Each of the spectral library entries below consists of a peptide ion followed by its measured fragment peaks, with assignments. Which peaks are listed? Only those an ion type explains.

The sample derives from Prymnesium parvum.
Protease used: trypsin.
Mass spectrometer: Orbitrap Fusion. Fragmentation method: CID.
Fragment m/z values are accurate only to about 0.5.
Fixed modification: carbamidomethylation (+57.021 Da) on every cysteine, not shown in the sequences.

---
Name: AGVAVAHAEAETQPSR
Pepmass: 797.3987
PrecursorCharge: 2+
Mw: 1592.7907
mz: [342.16, 359.29, 441.36, 588.39, 677.42, 717.55, 733.36, 788.76, 877.49, 917.34, 918.43, 988.41, 1006.52, 1125.64, 1126.49, 1196.61, 1197.71]
y: [23.3, 12.5, 16.1, 57.8, 18.6, 13.6, 39.9, 35.8, 16.3, 85.0, 23.8, 70.3, 38.3, 100.0, 40.2, 62.7, 16.7]
assignment: ["y3-NH3", "y3", "a6", "y5 or b7-H2O", "b8", "y6", "y14^2+", "parent-H2O^2+", "b10", "y8", "y8 isotope", "y9", "b11", "y10", "y10 isotope", "y11", "y11 isotope"]
Probability: 0.99